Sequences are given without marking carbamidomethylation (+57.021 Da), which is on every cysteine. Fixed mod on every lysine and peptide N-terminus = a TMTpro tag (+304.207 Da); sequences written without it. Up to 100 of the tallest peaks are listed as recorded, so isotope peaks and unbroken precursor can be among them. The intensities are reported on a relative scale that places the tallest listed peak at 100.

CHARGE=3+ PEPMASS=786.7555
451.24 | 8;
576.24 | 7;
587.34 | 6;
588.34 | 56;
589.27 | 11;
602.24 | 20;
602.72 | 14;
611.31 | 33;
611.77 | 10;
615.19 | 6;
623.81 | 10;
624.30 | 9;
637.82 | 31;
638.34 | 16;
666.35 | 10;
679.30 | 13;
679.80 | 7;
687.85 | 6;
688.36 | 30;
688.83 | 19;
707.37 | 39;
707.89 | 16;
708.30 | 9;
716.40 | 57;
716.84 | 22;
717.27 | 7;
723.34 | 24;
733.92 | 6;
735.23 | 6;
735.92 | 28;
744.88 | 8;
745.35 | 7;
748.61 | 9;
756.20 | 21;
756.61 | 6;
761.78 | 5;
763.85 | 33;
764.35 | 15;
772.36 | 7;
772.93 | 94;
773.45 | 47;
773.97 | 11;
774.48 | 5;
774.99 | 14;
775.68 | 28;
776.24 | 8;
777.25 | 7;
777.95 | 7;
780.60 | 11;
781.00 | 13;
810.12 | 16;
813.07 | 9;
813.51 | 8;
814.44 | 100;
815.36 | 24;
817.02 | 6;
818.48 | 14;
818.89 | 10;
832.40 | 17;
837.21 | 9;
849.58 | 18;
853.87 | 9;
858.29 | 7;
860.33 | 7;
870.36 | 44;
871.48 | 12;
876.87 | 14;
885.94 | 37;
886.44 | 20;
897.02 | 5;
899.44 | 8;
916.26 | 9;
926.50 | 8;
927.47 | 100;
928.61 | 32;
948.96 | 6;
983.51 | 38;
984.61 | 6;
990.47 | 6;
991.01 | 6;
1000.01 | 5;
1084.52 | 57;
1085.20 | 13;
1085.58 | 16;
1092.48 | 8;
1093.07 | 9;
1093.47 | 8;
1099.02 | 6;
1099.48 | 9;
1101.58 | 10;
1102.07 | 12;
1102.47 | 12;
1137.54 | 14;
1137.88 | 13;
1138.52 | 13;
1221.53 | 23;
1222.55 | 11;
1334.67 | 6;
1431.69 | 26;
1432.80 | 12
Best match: GPEPELPLHTLFFNTWR
Posterior probability: 99%
Elemental formula: C106[13C]7H165N25[15N]2O28 | Theoretical neutral mass: 2357.2493 Da | Precursor mass error: -2.0 ppm | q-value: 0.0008 | Neutral mass: 2357.245 Da | Order not fixed by the main ion series: G1-E3, P4-E5
Peak assignments: 927.47 b6, 814.44 b5, 772.93 y12²⁺, 716.40 y11²⁺, 1084.52 y8, 588.34 b3, 870.36 y6, 983.51 y7, 885.94 y14²⁺, 611.31 y9²⁺, 928.61 b6+i, 637.82 b9²⁺, 688.36 b10²⁺, 735.92 b11-H2O²⁺, 1431.69 y11, 723.34 y5, 815.36 b5+i, 1221.53 y9, 818.48 b12²⁺, 1137.54 b8, 781.00 precursor-H2O³⁺, 679.30 b10-H2O²⁺, 871.48 y6+i, 1432.80 y11+i, 589.27 b3+i, 1222.55 y9+i, 1093.07 b16²⁺, 744.88 b11²⁺, 899.44 a6, 576.24 y4, 984.61 y7+i, 1334.67 y10, 948.96 b14²⁺, 1000.01 b15²⁺

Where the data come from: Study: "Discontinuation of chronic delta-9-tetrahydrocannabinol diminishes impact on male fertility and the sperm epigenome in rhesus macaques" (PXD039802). The sample was prepared from Macaca mulatta. The sample: run type: fraction series; material: seminal fluid; mixed conditions: pre-THC, moderate THC, heavy THC and post-discontinuation samples plus pooled reference. Proteolytic enzyme: trypsin. Run on Orbitrap Fusion. Fragment m/z values are accurate only to about 0.5.